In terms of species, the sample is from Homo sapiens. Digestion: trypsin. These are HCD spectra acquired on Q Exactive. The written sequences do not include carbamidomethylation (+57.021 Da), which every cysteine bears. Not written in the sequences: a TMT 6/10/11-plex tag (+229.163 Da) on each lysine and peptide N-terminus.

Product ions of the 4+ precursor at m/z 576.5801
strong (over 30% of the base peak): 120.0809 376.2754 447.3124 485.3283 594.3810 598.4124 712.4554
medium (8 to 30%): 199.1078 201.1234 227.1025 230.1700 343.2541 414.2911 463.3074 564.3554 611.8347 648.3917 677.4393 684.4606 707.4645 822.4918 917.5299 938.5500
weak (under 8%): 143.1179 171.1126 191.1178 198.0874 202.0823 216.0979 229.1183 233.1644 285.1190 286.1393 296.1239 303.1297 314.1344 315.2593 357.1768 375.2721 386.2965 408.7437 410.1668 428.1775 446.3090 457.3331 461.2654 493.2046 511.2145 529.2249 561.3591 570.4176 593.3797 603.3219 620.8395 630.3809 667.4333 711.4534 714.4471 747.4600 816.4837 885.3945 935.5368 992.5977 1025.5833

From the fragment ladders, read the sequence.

The precursor m/z of 576.5801 at charge 4+ translates to a neutral mass of 2302.291 Da.

y series, read from the C-terminus, beginning at water plus a proton (19.018):
y1 376.2754: +357.2576 = K(+229.16)
y2 447.3124: +71.0370 = A
y3 594.3810: +147.0686 = F
y4 707.4645: +113.0835 = L/I
y5 822.4918: +115.0273 = D
y7 992.5977: +170.1059 = a gap, perhaps A + V, or G + L/I
End of the y ladder to MH+: 1310.70 = unidentified residues

The b series goes from the N-terminus, and its starting value is a proton (1.007):
b1 343.2541: +342.2468 = L/I with the terminal +229.16
b2 414.2911: +71.0370 = A
b3 485.3283: +71.0372 = A
b4 598.4124: +113.0841 = L/I
b5 712.4554: +114.0430 = N
b7 938.5500: +226.0946 = a gap, perhaps E + P
b8 1025.5833: +87.0333 = S

The complement of y 992.5977 lies 286.12 from b 1025.5833: unidentified residues

From these steps alone: LAALN[gap 226.0946]S[gap 286.12][gap 170.1059]DLFAK. Leu and Ile weigh the same, so both are written L.

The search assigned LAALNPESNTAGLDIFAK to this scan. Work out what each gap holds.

226.0946 Da is PE, whose residues add up to 226.095.
286.12 Da is NTA, whose residues add up to 286.128.
170.1059 Da is GL, whose residues add up to 170.106.
Calculated mass 2302.294 Da; observed 2302.291 Da.

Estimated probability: 99%
Explained peaks:
- y1, 376.28
- y2, 447.31
- y3, 594.38
- y4, 707.46
- y5, 822.49
- y7, 992.60
- b1, 343.25
- b2, 414.29
- b3, 485.33
- b4, 598.41
- b5, 712.46
- b7, 938.55
- b8, 1025.58
- a1, 315.26
- a2, 386.30
- a3, 457.33
- a4, 570.42
- a5, 684.46
- int GL-CO, 143.12
- int GL, 171.11
- int NT-H2O, 198.09
- int PE-CO, 199.11
- int LD-CO, 201.12
- int SN, 202.08
- int NT, 216.10
- int PE, 227.10
- int LD, 229.12
- int SNT-H2O, 285.12
- int GLD, 286.14
- int PES-H2O, 296.12
- int SNT, 303.13
- int PES, 314.13
- int AGLD, 357.18
- int NPES, 428.18
- int PESNT, 529.22
- Imm-F, 120.08
- cleaved tag, 230.17